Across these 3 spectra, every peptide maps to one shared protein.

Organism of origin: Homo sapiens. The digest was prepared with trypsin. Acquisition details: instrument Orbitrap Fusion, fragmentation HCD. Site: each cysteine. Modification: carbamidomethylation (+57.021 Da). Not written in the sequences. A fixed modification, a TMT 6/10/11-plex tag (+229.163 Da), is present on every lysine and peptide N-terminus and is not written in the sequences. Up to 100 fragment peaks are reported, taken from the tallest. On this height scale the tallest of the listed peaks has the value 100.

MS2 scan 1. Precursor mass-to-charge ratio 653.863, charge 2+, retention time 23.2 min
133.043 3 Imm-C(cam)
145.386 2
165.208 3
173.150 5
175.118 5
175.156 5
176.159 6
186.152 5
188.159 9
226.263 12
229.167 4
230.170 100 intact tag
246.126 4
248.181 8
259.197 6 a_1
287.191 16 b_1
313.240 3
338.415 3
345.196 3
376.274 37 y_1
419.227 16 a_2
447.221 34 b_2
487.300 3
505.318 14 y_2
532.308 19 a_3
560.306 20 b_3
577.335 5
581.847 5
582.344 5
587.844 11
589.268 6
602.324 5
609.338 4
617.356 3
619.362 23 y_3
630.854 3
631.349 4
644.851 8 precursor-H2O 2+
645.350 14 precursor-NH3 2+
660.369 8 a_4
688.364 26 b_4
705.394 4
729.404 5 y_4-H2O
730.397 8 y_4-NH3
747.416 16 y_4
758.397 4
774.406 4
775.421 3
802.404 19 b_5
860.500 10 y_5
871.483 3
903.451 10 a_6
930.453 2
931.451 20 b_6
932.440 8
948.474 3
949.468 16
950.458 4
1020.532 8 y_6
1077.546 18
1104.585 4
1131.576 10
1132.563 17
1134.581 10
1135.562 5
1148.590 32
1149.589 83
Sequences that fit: {"GCLQNEK": 0.99}

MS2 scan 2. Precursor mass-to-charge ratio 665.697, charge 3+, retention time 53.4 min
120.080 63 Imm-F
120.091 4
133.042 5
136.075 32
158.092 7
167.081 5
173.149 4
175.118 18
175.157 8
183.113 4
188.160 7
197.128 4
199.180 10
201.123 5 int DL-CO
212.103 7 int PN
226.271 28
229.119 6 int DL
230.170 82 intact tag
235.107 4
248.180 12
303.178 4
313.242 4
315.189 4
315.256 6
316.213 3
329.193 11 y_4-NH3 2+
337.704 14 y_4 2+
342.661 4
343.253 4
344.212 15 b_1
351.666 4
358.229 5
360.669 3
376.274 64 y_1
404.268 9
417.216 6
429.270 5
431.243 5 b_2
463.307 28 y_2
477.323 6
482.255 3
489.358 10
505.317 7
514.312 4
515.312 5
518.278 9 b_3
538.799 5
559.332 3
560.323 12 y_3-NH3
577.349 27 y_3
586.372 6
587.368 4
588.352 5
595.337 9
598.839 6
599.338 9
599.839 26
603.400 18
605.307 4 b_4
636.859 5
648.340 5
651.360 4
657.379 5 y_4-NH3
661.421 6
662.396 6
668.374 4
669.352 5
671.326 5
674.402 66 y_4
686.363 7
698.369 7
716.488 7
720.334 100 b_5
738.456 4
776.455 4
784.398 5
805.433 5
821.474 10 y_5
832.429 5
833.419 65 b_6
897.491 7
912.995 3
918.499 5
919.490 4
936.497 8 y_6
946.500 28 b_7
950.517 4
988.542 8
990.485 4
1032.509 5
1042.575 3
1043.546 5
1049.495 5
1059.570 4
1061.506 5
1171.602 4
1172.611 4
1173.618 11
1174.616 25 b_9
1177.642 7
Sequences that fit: {"NSSSDLLLDFPNSK": 0.99}

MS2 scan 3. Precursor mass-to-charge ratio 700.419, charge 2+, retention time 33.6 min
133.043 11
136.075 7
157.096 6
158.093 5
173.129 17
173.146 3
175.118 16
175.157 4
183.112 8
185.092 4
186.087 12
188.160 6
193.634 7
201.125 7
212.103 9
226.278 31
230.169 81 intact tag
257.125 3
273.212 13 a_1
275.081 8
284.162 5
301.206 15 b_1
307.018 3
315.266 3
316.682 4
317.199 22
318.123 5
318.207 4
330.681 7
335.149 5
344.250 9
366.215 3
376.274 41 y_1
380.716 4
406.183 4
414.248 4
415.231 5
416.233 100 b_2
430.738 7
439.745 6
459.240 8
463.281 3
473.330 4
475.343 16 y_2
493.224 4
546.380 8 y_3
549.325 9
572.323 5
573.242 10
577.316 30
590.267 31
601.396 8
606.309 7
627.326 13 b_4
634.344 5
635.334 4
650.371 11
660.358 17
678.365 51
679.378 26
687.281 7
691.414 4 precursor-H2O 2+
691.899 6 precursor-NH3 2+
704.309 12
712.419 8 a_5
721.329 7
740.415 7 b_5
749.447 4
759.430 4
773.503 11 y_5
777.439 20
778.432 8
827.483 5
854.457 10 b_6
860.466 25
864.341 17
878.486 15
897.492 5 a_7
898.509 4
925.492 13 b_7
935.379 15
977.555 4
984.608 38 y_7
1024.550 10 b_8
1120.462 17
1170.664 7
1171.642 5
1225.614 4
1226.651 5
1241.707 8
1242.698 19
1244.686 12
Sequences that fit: {"ADPNLNAVK": 0.99}

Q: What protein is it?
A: Deubiquitinase MYSM1 (MYSM1, Q5VVJ2).

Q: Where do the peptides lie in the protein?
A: ADPNLNAVK (205-213), NSSSDLLLDFPNSK (240-253), GCLQNEK (278-284).

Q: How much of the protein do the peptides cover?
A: Out of 828 residues, 30; that is 4%.